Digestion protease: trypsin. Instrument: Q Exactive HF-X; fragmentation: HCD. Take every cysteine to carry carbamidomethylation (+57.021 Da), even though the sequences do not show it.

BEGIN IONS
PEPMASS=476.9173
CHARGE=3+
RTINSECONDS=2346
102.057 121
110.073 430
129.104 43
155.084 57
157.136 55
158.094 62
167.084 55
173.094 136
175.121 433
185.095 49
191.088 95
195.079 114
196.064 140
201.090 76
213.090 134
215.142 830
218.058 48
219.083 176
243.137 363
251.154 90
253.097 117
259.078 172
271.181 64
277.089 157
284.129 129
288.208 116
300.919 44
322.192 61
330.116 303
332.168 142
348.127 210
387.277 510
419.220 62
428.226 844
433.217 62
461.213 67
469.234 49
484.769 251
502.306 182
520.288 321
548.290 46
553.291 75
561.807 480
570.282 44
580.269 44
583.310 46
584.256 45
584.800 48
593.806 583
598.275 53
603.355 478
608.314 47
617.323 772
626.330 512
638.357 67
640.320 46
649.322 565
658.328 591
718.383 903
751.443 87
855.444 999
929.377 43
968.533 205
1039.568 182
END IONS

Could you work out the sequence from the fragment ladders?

The precursor m/z of 476.9173 at charge 3+ translates to a neutral mass of 1427.730 Da.

y-ion ladder, read starting at the C-terminus, from H2O plus a proton (19.018):
y1 175.121: +156.103 = R
y2 288.208: +113.087 = L/I
y3 387.277: +99.069 = V
y4 502.306: +115.029 = D
y5 603.355: +101.049 = T
y6 718.383: +115.028 = D
y7 855.444: +137.061 = H
y8 968.533: +113.089 = L/I
y9 1039.568: +71.035 = A
Remainder from the last y ion to MH+: 389.17 = an open gap

b fragments, read from the N-terminus, starting with one proton (1.007):
b2 243.137: +242.130 = perhaps E + L/I, or K + N (order unknown)
b4 461.213: +218.076 = perhaps A + M(+15.99), or M + S (order unknown)

The complement of y 1039.568 lies 147.04 from b 243.137: M(+15.99)

These singly charged ions give only part of the sequence: [242.130 Da]M[Oxidation]ALHDTDVLR. L is written for L/I.

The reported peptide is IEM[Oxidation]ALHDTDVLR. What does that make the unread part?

IE weighs 242.127, for the gap of 242.130.
Whole peptide: calculated 1427.708 Da, measured 1427.730.

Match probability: 99%
Fragment annotation:
m/z 102.057: Imm-E
m/z 110.073: Imm-H
m/z 158.094: y1-17
m/z 175.121: y1
m/z 191.088: internal-M[Oxidation]A-28
m/z 215.142: a2
m/z 219.083: internal-M[Oxidation]A
m/z 243.137: b2
m/z 251.154: internal-LH
m/z 253.097: internal-HD
m/z 259.078: internal-EM[Oxidation]-18
m/z 271.181: y2-17
m/z 277.089: internal-EM[Oxidation]
m/z 288.208: y2
m/z 322.192: internal-ALH
m/z 330.116: internal-EM[Oxidation]A-18
m/z 332.168: internal-M[Oxidation]AL
m/z 348.127: internal-EM[Oxidation]A
m/z 387.277: y3
m/z 419.220: y7-18(2+)
m/z 428.226: y7(2+)
m/z 433.217: a4
m/z 461.213: b4
m/z 484.769: y8(2+)
m/z 502.306: y4
m/z 520.288: y9(2+)
m/z 561.807: y10-64(2+)
m/z 584.800: y10-18(2+)
m/z 593.806: y10(2+)
m/z 603.355: y5
m/z 626.330: y11-64(2+)
m/z 649.322: y11-18(2+)
m/z 658.328: y11(2+)
m/z 718.383: y6
m/z 855.444: y7
m/z 968.533: y8
m/z 1039.568: y9